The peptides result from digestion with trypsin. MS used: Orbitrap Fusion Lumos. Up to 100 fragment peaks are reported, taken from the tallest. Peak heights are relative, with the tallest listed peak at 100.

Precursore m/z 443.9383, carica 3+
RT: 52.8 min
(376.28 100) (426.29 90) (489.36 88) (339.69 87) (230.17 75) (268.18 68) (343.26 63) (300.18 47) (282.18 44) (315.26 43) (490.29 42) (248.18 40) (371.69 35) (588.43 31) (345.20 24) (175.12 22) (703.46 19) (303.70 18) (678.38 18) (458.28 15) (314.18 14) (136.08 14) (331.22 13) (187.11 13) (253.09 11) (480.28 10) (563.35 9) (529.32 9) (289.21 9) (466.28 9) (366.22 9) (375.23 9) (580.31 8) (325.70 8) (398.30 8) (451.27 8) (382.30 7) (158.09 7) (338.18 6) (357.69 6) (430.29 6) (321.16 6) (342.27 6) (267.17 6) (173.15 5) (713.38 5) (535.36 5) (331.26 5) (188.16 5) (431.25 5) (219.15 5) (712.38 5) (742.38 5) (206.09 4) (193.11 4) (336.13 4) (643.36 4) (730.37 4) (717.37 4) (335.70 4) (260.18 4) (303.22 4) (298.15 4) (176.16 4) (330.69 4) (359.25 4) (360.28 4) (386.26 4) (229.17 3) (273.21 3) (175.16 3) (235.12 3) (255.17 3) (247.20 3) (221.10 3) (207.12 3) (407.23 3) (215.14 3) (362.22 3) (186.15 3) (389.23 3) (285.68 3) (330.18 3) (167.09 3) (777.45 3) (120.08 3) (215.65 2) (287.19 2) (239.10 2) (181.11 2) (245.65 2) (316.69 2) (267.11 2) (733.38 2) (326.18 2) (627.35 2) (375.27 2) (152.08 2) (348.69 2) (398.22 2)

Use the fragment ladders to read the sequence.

For the precursor at m/z 443.9383 in charge state 3+, the neutral mass is 1328.793 Da.

y ions, from the C-terminus, starting at water plus a proton (19.018):
y1 376.28: +357.26 = K(+229.16)
y2 489.36: +113.08 = L/I
y3 588.43: +99.07 = V
y4 703.46: +115.03 = D
Delta (MH+ - last y): 626.34 = residues not identified by this step

Starting from a proton (1.007), the b series reads from the N-terminus:
b1 343.26: +342.25 = L/I with the terminal +229.16
b2 490.29: +147.03 = M(+15.99)
b3 627.35: +137.06 = H
b4 742.38: +115.03 = D
Between the last b ion and the whole peptide (MH+ - H2O): 569.41 = residues not identified by this step

The match is the peptide (tmt)-IM(ox)HDVIK(tmt). Its calculated mass is 1328.789 Da. These steps cannot tell L from I.

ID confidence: very high, 99%
Annotated peaks:
376.28 → y(1)
426.29 → b(2)-CH4SO
489.36 → y(2)
230.17 → cleaved tag
343.26 → b(1)
315.26 → a(1)
490.29 → b(2)
371.69 → b(4)^2
588.43 → y(3)
703.46 → y(4)
678.38 → b(4)-CH4SO
314.18 → b(3)^2
563.35 → b(3)-CH4SO
742.38 → b(4)
359.25 → y(1)-NH3
777.45 → b(5)-CH4SO
627.35 → b(3)